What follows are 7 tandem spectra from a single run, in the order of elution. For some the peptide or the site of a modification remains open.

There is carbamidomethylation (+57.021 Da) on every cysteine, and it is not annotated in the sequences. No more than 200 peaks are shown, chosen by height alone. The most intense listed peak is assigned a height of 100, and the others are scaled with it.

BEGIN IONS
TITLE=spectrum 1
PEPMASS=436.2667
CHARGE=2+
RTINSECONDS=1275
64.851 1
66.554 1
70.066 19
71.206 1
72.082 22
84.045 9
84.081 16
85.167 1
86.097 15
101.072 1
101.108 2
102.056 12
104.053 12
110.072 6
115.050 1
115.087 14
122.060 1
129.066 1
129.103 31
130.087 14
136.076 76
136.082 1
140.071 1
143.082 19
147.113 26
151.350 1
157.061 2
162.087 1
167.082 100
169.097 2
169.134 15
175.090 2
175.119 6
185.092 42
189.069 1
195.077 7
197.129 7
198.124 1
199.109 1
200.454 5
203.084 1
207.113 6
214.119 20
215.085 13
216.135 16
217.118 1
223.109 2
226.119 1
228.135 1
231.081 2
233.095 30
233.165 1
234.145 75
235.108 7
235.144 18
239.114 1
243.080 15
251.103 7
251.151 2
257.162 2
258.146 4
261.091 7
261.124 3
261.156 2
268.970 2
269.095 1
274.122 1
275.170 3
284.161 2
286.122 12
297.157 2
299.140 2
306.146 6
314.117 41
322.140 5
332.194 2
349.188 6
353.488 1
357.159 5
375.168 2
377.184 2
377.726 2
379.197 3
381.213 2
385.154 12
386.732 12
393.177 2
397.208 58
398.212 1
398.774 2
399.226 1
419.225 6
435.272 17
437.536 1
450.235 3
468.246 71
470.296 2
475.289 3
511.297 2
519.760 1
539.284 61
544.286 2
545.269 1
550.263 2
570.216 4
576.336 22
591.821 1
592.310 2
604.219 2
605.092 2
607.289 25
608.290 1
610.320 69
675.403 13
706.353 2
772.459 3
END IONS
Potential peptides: {"VPVTTVQK": "90%"}
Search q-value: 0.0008
Observed mass: 870.519 Da
Annotation: 147.113 = y1, 275.170 = y2, 475.289 = y4, 576.336 = y5, 675.403 = y6, 772.459 = y7, 386.732 = y7++, 197.129 = b2, 129.103 = y1-H2O, 130.087 = y1-NH3, 257.162 = y2-H2O, 258.146 = y2-NH3, 377.726 = y7-H2O++, 169.134 = a2, 70.066 = imm P, 72.082 = imm V, 84.045 = imm Q-NH3, 84.081 = imm K-NH3, 101.072 = imm Q, 101.108 = imm K
Probably co-isolated: EMAAAYSK [z=2] - 234.145 = y2, 261.091 = b2, 397.208 = y3, 468.246 = y4, 539.284 = y5, 610.320 = y6

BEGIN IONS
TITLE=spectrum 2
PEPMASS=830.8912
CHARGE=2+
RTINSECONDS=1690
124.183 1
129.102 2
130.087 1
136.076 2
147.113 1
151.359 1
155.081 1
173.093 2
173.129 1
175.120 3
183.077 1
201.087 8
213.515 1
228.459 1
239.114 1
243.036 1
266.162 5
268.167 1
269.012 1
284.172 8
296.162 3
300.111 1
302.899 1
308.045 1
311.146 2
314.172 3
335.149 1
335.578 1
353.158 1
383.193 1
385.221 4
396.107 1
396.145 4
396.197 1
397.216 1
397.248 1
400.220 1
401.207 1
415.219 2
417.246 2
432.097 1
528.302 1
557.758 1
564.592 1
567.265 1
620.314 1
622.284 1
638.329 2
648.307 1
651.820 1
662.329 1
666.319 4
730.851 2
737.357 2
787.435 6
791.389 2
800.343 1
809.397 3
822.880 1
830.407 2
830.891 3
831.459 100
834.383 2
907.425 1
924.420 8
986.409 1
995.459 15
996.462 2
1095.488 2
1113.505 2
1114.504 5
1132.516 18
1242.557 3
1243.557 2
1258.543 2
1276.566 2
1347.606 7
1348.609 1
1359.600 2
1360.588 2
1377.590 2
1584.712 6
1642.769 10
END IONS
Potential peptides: {"EAISQHADFNYTHK": "99%"}
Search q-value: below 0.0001
Observed mass: 1659.768 Da
Annotation: 147.113 = y1, 284.172 = y2, 385.221 = y3, 662.329 = y5, 809.397 = y6, 924.420 = y7, 995.459 = y8, 1132.516 = y9, 1347.606 = y11, 730.851 = y12++, 201.087 = b2, 314.172 = b3, 401.207 = b4, 666.319 = b6, 737.357 = b7, 1113.505 = b10, 1276.566 = b11, 1377.590 = b12, 129.102 = y1-H2O, 130.087 = y1-NH3, 266.162 = y2-H2O, 791.389 = y6-H2O, 1114.504 = y9-H2O, 557.758 = y9-H2O++, 1242.557 = y10-H2O, 622.284 = y10-NH3++, 183.077 = b2-H2O, 296.162 = b3-H2O, 383.193 = b4-H2O, 648.307 = b6-H2O, 834.383 = b8-H2O, 1095.488 = b10-H2O, 1258.543 = b11-H2O, 1359.600 = b12-H2O, 1360.588 = b12-NH3, 173.093 = a2, 638.329 = a6, 830.891 = parent++, 239.114 = TH internal, 335.149 = SQH-H2O internal, 353.158 = SQH internal, 400.220 = AISQ internal, 136.076 = imm Y, 996.462 = y8 isotope, 1243.557 = y10-H2O isotope, 1348.609 = y11 isotope

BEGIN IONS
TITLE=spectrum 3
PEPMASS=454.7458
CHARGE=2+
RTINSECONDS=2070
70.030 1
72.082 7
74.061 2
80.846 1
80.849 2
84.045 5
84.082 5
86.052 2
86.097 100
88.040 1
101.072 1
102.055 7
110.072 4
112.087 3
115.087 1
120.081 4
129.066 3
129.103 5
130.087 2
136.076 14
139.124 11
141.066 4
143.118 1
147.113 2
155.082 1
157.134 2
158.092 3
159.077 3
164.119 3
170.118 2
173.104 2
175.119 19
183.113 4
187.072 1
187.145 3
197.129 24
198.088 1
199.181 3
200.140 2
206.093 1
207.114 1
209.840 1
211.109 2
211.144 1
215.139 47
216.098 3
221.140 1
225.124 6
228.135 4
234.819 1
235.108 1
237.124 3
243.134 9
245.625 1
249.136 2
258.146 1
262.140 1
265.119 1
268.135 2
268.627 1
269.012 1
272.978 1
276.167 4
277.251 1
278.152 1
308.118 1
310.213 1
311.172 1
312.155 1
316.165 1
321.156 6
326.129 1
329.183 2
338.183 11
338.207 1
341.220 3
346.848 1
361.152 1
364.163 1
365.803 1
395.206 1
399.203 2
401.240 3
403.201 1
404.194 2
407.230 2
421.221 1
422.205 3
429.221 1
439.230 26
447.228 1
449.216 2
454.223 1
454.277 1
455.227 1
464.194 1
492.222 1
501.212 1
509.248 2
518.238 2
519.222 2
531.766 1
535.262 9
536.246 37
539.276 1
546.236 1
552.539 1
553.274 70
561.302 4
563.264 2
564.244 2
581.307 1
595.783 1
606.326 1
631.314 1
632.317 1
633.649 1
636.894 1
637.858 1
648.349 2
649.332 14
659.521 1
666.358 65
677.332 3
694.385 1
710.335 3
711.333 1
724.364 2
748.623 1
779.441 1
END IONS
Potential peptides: {"ELLNTYR": "50%", "EILNTYR": "50%"}
The sequence fits with Ile and with Leu.
Observed mass: 907.477 Da
Annotation, taking the likeliest candidate: 175.119 = y1, 338.183 = y2, 439.230 = y3, 553.274 = y4, 666.358 = y5, 779.441 = y6, 243.134 = b2, 158.092 = y1-NH3, 321.156 = y2-NH3, 421.221 = y3-H2O, 422.205 = y3-NH3, 535.262 = y4-H2O, 536.246 = y4-NH3, 268.135 = y4-H2O++, 268.627 = y4-NH3++, 648.349 = y5-H2O, 649.332 = y5-NH3, 225.124 = b2-H2O, 338.207 = b3-H2O, 102.055 = a1, 215.139 = a2, 198.088 = NT-H2O internal, 200.140 = LN-CO internal, 216.098 = NT internal, 228.135 = LN internal, 237.124 = TY-CO internal, 265.119 = TY internal, 311.172 = LNT-H2O internal, 329.183 = LNT internal, 341.220 = LLN internal, 74.061 = imm T, 84.045 = imm E-H2O, 86.097 = imm L/I, 112.087 = imm R-NH3, 136.076 = imm Y

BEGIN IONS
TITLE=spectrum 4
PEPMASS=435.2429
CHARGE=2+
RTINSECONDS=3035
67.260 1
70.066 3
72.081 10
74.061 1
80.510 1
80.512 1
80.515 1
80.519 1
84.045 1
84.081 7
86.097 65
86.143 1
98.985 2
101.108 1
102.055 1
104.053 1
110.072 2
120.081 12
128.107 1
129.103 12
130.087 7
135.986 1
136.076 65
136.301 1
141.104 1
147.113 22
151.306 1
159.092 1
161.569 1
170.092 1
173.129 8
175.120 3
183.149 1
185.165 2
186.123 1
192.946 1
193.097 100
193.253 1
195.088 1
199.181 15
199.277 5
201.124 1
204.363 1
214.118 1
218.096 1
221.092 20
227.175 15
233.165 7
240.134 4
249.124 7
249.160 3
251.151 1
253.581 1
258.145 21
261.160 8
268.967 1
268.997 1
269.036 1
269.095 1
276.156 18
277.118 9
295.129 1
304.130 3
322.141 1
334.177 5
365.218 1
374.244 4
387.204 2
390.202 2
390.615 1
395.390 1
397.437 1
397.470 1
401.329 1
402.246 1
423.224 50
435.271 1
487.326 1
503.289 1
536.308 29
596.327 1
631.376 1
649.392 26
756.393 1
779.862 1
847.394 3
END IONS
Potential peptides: {"GYLIFEK": "99%"}
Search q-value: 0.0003
Observed mass: 868.471 Da
Annotation: 147.113 = y1, 276.156 = y2, 423.224 = y3, 536.308 = y4, 649.392 = y5, 221.092 = b2, 334.177 = b3, 129.103 = y1-H2O, 130.087 = y1-NH3, 258.145 = y2-H2O, 631.376 = y5-H2O, 193.097 = a2, 199.181 = LI-CO internal, 227.175 = LI internal, 233.165 = IF-CO internal, 249.124 = FE-CO internal, 261.160 = IF internal, 277.118 = FE internal, 374.244 = LIF internal, 390.202 = IFE internal, 503.289 = LIFE internal, 84.045 = imm E-H2O, 84.081 = imm K-NH3, 86.097 = imm L/I, 101.108 = imm K, 102.055 = imm E, 120.081 = imm F, 136.076 = imm Y

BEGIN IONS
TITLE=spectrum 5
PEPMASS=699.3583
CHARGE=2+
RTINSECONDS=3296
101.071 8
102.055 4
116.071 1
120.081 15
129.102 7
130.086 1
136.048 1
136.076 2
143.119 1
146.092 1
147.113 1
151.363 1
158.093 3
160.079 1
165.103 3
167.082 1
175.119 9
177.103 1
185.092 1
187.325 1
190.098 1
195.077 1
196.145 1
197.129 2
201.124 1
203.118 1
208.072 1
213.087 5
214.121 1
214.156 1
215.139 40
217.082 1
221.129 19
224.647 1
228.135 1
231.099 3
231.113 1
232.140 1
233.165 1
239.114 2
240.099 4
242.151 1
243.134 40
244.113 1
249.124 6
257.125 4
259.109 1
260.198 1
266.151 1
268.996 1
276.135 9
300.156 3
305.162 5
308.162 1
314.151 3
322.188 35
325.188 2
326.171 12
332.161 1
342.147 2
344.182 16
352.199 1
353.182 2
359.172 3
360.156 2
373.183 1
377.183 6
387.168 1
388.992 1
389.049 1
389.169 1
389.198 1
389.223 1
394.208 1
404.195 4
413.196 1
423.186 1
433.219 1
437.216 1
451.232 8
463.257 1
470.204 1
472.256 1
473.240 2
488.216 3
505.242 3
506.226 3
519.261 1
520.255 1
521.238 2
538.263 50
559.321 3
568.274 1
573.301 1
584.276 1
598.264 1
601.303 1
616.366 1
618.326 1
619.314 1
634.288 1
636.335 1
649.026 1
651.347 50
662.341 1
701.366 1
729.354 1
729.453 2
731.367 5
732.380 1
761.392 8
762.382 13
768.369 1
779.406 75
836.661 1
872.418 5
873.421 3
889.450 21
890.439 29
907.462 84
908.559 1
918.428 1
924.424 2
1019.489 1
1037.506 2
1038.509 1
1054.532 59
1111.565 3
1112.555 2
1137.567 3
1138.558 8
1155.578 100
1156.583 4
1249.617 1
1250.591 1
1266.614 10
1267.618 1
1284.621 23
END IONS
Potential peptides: {"IETFQQISEFR": "99%"}
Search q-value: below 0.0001
Observed mass: 1396.702 Da
Annotation: 175.119 = y1, 322.188 = y2, 451.232 = y3, 538.263 = y4, 651.347 = y5, 779.406 = y6, 907.462 = y7, 1054.532 = y8, 1155.578 = y9, 1284.621 = y10, 243.134 = b2, 344.182 = b3, 619.314 = b5, 158.093 = y1-NH3, 305.162 = y2-NH3, 433.219 = y3-H2O, 520.255 = y4-H2O, 521.238 = y4-NH3, 761.392 = y6-H2O, 762.382 = y6-NH3, 889.450 = y7-H2O, 890.439 = y7-NH3, 1037.506 = y8-NH3, 519.261 = y8-NH3++, 1137.567 = y9-H2O, 1138.558 = y9-NH3, 1266.614 = y10-H2O, 473.240 = b4-H2O, 601.303 = b5-H2O, 729.354 = b6-H2O, 215.139 = a2, 201.124 = IS internal, 213.087 = ET-H2O internal, 214.156 = QI-CO internal, 217.082 = SE internal, 221.129 = TF-CO internal, 231.099 = ET internal, 231.113 = TF-H2O internal, 242.151 = QI internal, 249.124 = TF internal, 257.125 = QQ internal, 276.135 = FQ internal, 359.172 = TFQ-H2O internal, 377.183 = TFQ internal, 404.195 = FQQ internal, 505.242 = TFQQ internal, 506.226 = ETFQ internal, 101.071 = imm Q, 102.055 = imm E, 120.081 = imm F, 1038.509 = y8-NH3 isotope, 1156.583 = y9 isotope, 1267.618 = y10-H2O isotope

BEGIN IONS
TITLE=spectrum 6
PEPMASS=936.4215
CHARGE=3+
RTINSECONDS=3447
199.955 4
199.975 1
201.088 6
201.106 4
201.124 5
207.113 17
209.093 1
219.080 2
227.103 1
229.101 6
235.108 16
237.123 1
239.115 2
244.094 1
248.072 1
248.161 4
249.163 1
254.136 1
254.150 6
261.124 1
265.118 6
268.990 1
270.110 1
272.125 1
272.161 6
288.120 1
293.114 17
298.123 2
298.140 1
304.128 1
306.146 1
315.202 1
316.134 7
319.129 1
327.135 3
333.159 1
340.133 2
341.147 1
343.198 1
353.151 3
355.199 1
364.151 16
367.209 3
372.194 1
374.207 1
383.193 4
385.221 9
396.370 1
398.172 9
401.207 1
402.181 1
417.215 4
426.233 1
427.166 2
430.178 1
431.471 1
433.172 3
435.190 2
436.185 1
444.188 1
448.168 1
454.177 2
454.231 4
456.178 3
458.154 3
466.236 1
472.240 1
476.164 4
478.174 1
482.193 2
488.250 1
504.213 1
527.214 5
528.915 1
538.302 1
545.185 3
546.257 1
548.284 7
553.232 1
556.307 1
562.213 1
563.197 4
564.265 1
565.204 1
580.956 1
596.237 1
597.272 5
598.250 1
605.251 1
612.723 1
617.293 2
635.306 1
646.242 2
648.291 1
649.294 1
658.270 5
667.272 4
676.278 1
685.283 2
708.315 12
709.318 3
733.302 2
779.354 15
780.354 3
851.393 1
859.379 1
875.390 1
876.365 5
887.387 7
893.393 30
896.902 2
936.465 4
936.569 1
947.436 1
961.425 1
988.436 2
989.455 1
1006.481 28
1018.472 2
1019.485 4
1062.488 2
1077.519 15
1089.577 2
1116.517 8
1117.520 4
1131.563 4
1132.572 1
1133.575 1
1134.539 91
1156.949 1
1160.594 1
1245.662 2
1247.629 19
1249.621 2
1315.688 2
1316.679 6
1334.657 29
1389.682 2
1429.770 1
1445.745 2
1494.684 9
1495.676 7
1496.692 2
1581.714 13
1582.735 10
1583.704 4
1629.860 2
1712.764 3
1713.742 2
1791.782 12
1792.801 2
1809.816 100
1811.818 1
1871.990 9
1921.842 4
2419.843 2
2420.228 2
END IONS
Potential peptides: {"AYYEASLAEPMSCSIGAINACYHTK": "99%"}
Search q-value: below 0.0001
Observed mass: 2806.243 Da
Annotation: 248.161 = y2, 385.221 = y3, 548.284 = y4, 708.315 = y5, 779.354 = y6, 893.393 = y7, 1006.481 = y8, 1077.519 = y9, 1134.539 = y10, 1247.629 = y11, 1334.657 = y12, 1494.684 = y13, 1581.714 = y14, 1712.764 = y15, 1809.816 = y16, 235.108 = b2, 398.172 = b3, 527.214 = b4, 598.250 = b5, 685.283 = b6, 367.209 = y3-H2O, 875.390 = y7-H2O, 876.365 = y7-NH3, 989.455 = y8-NH3, 896.902 = y16-NH3++, 1921.842 = y17-NH3, 961.425 = y17-NH3++, 667.272 = b6-H2O, 851.393 = b8-H2O, 207.113 = a2, 201.088 = EA internal, 201.106 = PM-CO internal, 201.124 = SL internal, 209.093 = EP-H2O internal, 219.080 = MS internal, 227.103 = EP internal, 229.101 = PM internal, 239.115 = HT internal, 248.072 = SC internal, 254.150 = ASL-H2O internal, 265.118 = YE-CO internal, 270.110 = EAS-H2O internal, 272.161 = ASL internal, 288.120 = EAS internal, 293.114 = YE internal, 298.123 = PMS-H2O internal, 298.140 = AEP internal, 316.134 = PMS internal, 327.135 = YY internal, 343.198 = ASLA internal, 364.151 = YEA internal, 401.207 = EASL internal, 402.181 = YHT internal, 456.178 = YYE internal, 476.164 = PMSC internal, 562.213 = CYHT internal, 563.197 = PMSCS internal, 676.278 = PMSCSI internal, 249.163 = y2 isotope, 709.318 = y5 isotope, 780.354 = y6 isotope, 1495.676 = y13 isotope, 1496.692 = y13 2nd isotope

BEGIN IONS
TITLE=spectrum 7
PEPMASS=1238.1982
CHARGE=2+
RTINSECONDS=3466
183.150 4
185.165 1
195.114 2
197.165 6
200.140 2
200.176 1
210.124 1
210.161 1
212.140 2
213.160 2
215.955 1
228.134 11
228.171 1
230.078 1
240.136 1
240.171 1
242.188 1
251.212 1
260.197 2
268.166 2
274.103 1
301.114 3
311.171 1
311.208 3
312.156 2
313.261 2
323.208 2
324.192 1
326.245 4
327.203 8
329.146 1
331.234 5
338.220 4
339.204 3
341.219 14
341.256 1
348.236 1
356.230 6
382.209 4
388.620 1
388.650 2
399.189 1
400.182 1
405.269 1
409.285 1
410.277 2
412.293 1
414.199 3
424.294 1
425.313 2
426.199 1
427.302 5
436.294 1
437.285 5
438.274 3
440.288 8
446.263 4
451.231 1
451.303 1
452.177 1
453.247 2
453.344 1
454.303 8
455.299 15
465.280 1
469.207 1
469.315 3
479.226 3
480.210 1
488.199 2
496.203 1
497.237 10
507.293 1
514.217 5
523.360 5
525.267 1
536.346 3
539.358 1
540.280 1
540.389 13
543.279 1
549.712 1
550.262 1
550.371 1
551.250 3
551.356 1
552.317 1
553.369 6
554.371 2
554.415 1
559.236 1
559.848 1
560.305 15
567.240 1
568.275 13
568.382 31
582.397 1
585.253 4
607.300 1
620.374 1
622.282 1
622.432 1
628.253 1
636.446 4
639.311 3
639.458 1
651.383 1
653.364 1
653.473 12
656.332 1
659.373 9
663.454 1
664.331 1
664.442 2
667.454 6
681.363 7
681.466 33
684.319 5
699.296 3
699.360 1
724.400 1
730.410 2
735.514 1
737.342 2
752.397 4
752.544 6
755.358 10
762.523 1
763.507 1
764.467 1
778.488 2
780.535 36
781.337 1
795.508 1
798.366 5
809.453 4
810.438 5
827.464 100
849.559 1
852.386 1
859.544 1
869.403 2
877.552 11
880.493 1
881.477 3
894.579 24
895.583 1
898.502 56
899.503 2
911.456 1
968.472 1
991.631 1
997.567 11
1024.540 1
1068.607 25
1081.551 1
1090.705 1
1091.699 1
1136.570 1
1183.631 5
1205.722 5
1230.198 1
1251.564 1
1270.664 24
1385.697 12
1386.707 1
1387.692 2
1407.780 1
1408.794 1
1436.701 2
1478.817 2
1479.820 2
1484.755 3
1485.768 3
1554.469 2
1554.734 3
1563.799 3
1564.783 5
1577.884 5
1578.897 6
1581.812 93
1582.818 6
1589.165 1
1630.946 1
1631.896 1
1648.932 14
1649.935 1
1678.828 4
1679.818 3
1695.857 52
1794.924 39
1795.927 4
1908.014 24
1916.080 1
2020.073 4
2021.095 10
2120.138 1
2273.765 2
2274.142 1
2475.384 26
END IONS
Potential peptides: {"KVQVLIVNPVDSDAVAPAVNDAIK": "99%"}
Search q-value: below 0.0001
Observed mass: 2474.382 Da
Annotation: 260.197 = y2, 331.234 = y3, 446.263 = y4, 560.305 = y5, 659.373 = y6, 730.410 = y7, 827.464 = y8, 898.502 = y9, 997.567 = y10, 1068.607 = y11, 1183.631 = y12, 1270.664 = y13, 1385.697 = y14, 1484.755 = y15, 1581.812 = y16, 1695.857 = y17, 1794.924 = y18, 1908.014 = y19, 2021.095 = y20, 228.171 = b2, 356.230 = b3, 455.299 = b4, 568.382 = b5, 681.466 = b6, 780.535 = b7, 894.579 = b8, 991.631 = b9, 1090.705 = b10, 1205.722 = b11, 1407.780 = b13, 1478.817 = b14, 1577.884 = b15, 1648.932 = b16, 1916.080 = b19, 242.188 = y2-H2O, 543.279 = y5-NH3, 809.453 = y8-H2O, 810.438 = y8-NH3, 880.493 = y9-H2O, 881.477 = y9-NH3, 1563.799 = y16-H2O, 1564.783 = y16-NH3, 1678.828 = y17-NH3, 210.161 = b2-H2O, 338.220 = b3-H2O, 339.204 = b3-NH3, 437.285 = b4-H2O, 438.274 = b4-NH3, 550.371 = b5-H2O, 551.356 = b5-NH3, 663.454 = b6-H2O, 664.442 = b6-NH3, 762.523 = b7-H2O, 763.507 = b7-NH3, 877.552 = b8-NH3, 1631.896 = b16-NH3, 200.176 = a2, 427.302 = a4, 540.389 = a5, 653.473 = a6, 752.544 = a7, 2475.384 = parent, 185.165 = VL-CO internal, 200.140 = VQ-CO internal, 213.160 = VL internal, 228.134 = VQ internal, 230.078 = ND internal, 240.136 = APA internal, 268.166 = VAP internal, 274.103 = SDA internal, 301.114 = NDA internal, 311.171 = VNP internal, 312.156 = PVD internal, 326.245 = VLI internal, 327.203 = VQV internal, 329.146 = VND internal, 341.219 = QVL internal, 382.209 = PAVN internal, 399.189 = PVDS internal, 400.182 = AVND internal, 414.199 = NDAI internal, 425.313 = VLIV internal, 426.199 = NPVD internal, 440.288 = VQVL internal, 454.303 = QVLI internal, 497.237 = PAVND internal, 514.217 = PVDSD internal, 568.275 = PAVNDA internal, 585.253 = PVDSDA internal, 895.583 = b8 isotope, 899.503 = y9 isotope, 1091.699 = b10 isotope, 1386.707 = y14 isotope, 1408.794 = b13 isotope, 1479.820 = b14 isotope, 1485.768 = y15 isotope, 1578.897 = b15 isotope, 1582.818 = y16 isotope, 1649.935 = b16 isotope, 1679.818 = y17-NH3 isotope, 1795.927 = y18 isotope

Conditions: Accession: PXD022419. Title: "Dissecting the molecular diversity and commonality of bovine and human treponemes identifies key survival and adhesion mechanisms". The sample: organism: Treponema phagedenis; material: cell pellet. Protein cleavage by trypsin. Analysis was carried out on Q Exactive.